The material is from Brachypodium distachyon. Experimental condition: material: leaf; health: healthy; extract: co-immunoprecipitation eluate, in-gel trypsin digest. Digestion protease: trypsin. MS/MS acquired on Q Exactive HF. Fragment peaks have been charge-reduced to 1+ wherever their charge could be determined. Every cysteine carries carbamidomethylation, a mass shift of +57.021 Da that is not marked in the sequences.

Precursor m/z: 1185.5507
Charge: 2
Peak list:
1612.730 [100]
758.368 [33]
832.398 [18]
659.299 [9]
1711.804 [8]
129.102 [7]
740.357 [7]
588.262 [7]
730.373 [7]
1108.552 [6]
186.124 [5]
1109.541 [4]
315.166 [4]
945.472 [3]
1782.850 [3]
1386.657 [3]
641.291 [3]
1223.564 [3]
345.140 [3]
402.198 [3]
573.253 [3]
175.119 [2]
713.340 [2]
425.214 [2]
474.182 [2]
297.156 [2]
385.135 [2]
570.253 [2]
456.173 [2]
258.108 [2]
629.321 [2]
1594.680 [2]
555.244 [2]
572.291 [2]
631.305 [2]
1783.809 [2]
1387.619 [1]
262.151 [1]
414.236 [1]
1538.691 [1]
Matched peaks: [(175.119, "y1"), (186.124, "b2"), (258.108, "GEA internal"), (262.151, "y2"), (297.156, "b3-H2O"), (315.166, "b3"), (345.140, "SGEA internal"), (402.198, "b4"), (425.214, "y3"), (555.244, "YDYL internal"), (570.253, "b6-H2O"), (588.262, "b6"), (631.305, "a7"), (641.291, "b7-H2O"), (659.299, "b7"), (730.373, "a8"), (740.357, "b8-H2O"), (758.368, "b8"), (832.398, "y6"), (1108.552, "y8"), (1223.564, "y9"), (1538.691, "b14"), (1612.730, "y12"), (1711.804, "y13"), (1782.850, "y14")]
Plausible peptides:
  GKESGEAVPEYDYLPYFYSR: 0.99
Modified residues: none; Elemental formula: C110H152N24O35; Theoretical neutral mass: 2369.0852 Da; Precursor error: +0.7 ppm; Explained intensity: 86%; Backbone bonds with an ion: 12 of 19; Protein match: monodehydroascorbate reductase (NADH) (LOC100825974, I1IT00); Residues: 332-351; Taxon: Brachypodium distachyon; Observed mass: 2369.087 Da